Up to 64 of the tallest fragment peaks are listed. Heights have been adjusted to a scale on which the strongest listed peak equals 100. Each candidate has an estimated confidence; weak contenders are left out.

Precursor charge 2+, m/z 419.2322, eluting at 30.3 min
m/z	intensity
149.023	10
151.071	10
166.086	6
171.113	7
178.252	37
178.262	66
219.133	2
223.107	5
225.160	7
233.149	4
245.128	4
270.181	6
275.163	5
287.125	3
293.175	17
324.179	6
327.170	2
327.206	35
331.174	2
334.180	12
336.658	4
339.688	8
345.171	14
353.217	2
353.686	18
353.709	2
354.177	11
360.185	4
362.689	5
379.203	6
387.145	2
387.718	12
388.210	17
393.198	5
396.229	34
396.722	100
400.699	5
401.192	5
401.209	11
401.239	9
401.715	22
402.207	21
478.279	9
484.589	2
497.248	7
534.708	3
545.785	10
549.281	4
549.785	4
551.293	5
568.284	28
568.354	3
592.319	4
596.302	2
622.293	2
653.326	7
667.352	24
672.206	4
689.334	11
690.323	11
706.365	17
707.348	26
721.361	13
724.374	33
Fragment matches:
y7: 724.374
y5: 568.284
y7-NH3: 707.348
y6: 667.352
b7++: 353.686
b7: 706.365
b7-NH3++: 345.171
y6++: 334.180
b7-NH3: 689.334
y7-NH3++: 354.177
b5: 478.279
y4: 497.248
b2: 171.113
b3: 270.181
y7++: 362.689
b6: 592.319
y3: 360.185
Match: LGVAHNNL (near certain)
Mods: none
Monoisotopic mass: 836.4505 Da
Precursor mass error: -0.7 ppm
Explained intensity: 30%
Source protein: Complement C4-A (C4A, P0C0L4)
Location: 1210-1217
Protein's organism: Homo sapiens

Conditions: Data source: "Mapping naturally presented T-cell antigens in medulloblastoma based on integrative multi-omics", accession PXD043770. The sample was obtained from Homo sapiens. Immunopeptidomics atlas of medulloblastoma: HLA class I and class II peptides were immunoprecipitated from tumors of patients and sequenced by LC-MS/MS to find tumor-associated antigens, compared against a benign immunopeptidome database and integrated with transcriptomic and epigenetic data. Each tumor gives HLA class I and, for some, class II eluates, often with repeated injections. Sample details: material: brain tumor tissue; clinical group: medulloblastoma; extract: HLA class I immunoprecipitation (W6/32). The peptides went into the measurement without being digested by a protease. The instrument in this experiment was Orbitrap Fusion Lumos; ions were fragmented by CID.